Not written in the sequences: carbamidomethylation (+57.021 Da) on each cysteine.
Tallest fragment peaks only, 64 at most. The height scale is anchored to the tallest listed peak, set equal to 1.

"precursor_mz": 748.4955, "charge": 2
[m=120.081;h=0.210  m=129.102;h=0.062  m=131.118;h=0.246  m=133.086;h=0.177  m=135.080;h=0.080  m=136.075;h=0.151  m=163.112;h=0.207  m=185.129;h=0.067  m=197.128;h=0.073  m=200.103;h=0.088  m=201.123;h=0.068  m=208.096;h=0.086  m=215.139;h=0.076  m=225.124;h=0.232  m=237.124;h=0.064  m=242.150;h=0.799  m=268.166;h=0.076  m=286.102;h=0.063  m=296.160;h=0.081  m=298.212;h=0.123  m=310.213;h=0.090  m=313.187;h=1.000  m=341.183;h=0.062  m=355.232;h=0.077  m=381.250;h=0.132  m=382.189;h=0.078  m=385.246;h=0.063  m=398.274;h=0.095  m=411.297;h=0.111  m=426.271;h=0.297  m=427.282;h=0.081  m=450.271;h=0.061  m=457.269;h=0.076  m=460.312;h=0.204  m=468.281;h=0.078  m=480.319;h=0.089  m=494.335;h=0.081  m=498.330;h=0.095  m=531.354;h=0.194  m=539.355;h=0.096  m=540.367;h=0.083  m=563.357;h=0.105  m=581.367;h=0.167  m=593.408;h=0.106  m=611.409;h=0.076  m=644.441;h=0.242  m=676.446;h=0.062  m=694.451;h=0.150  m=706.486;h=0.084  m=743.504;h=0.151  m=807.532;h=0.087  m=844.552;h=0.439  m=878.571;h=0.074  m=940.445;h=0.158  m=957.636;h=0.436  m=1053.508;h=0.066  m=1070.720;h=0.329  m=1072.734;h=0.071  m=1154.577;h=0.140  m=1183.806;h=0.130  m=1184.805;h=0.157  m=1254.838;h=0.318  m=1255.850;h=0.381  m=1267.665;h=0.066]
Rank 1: IQALLLTVLATLVK - near certain, 99%
PTMs: none | Formula: C71H130N16O18 | Monoisotopic mass: 1494.9749 Da | Bonds covered: 9 of 13 | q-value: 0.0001 | From protein: Neurofibromin (NF1, P21359) | Location: 2615-2628 | Residues the ladder does not order: I1-Q2, T11-K14
Fragment ions:
y1-H2O: 129.102
internal AL: 185.129
internal LT-H2O: 197.128
internal QA: 200.103
internal TV: 201.123
internal LT: 215.139
b2-NH3: 225.124
b2: 242.150
b3-NH3: 296.160
internal ALL: 298.212
b3: 313.187
internal TVLA: 385.246
a4: 398.274
internal ALLL: 411.297
b4: 426.271
y4: 460.312
y5: 531.354
b5: 539.355
y6: 644.441
y7: 743.504
y8: 844.552
y9: 957.636
y10: 1070.720
y11: 1183.806
y11 isotope: 1184.805
y12: 1254.838
y12 isotope: 1255.850

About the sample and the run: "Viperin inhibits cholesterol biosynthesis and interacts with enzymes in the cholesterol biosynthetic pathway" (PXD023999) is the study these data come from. The sample comes from Homo sapiens. Sample conditions: strain: HEK293T; material: cells; genotype: 3x-FLAG-viperin overexpression; treatment: anti-FLAG pull-down; extract: anti-FLAG immunoprecipitation. Enzyme used for proteolysis: trypsin. Instrument and fragmentation method: Orbitrap Fusion, HCD.